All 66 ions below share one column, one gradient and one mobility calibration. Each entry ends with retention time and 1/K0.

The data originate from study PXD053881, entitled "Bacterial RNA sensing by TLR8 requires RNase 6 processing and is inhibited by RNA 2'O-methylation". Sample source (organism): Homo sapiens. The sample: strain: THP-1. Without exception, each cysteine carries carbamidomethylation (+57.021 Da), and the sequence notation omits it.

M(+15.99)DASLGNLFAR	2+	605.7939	61.9	0.912
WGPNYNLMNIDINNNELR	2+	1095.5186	82.0	1.225
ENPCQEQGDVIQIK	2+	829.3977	37.3	1.052
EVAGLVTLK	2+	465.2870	43.5	0.808
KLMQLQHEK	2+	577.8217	7.2	0.895
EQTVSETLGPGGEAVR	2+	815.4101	34.5	1.015
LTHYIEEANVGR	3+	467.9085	24.4	0.791
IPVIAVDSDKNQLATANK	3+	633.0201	45.3	0.866
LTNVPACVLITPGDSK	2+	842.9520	62.7	1.060
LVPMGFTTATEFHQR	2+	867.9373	58.2	1.156
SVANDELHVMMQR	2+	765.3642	44.3	1.046
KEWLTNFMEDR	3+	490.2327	63.4	0.770
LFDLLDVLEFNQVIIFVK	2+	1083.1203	95.4	1.274
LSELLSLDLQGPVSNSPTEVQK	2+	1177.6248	79.4	1.271
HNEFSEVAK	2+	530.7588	10.2	0.869
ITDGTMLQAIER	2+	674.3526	58.9	0.957
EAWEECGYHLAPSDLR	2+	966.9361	57.9	1.136
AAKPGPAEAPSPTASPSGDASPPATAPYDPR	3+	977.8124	40.1	1.016
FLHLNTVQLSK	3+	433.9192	49.0	0.736
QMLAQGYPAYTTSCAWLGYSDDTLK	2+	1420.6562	81.6	1.438
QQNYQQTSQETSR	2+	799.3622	7.2	1.006
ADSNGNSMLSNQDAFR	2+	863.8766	39.7	1.049
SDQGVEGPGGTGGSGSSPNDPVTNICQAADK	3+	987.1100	49.5	0.982
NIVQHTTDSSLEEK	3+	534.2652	16.5	0.799
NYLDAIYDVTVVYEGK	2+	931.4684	88.1	1.128
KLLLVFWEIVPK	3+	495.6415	87.3	0.801
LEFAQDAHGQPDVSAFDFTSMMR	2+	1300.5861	83.4	1.384
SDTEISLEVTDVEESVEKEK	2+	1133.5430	73.7	1.367
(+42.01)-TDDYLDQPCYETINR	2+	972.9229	64.4	1.120
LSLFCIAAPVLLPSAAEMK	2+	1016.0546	92.1	1.209
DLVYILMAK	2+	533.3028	79.8	0.857
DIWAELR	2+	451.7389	68.8	0.817
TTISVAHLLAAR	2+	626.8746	55.5	0.976
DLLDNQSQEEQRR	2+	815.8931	17.6	1.005
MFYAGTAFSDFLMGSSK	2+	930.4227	88.0	1.122
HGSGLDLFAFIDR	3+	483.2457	84.7	0.808
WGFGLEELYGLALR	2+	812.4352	92.4	1.071
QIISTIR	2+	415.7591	23.2	0.786
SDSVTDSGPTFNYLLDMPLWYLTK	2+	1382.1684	95.2	1.377
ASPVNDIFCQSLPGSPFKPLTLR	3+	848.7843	84.6	0.961
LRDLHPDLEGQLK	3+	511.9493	33.9	0.818
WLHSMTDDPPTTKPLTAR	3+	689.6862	40.3	0.881
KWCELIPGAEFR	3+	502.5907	64.3	0.786
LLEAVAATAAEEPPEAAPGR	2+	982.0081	58.6	1.125
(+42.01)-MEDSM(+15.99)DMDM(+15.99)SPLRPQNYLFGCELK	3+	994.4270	84.7	1.021
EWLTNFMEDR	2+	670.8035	76.7	0.970
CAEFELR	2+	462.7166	29.7	0.821
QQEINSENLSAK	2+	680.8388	16.4	0.962
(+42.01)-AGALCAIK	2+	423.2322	25.6	0.766
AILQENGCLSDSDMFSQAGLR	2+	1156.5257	76.6	1.236
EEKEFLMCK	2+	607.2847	22.1	0.896
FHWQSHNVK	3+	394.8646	10.0	0.707
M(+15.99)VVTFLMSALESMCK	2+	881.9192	92.2	1.104
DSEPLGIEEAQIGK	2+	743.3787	55.1	1.000
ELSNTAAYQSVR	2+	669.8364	23.6	0.931
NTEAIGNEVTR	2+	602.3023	16.2	0.894
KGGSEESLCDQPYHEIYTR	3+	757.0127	34.1	0.941
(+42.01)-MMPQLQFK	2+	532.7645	79.9	0.854
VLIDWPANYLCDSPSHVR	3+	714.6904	75.9	0.935
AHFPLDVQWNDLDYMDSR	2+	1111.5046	82.0	1.226
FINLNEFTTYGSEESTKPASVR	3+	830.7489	70.1	1.036
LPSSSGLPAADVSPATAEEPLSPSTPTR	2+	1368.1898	67.1	1.382
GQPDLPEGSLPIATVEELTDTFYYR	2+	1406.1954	94.8	1.398
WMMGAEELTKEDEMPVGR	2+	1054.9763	66.9	1.240
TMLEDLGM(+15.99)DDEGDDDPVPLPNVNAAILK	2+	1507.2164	87.0	1.428
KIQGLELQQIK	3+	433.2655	38.6	0.773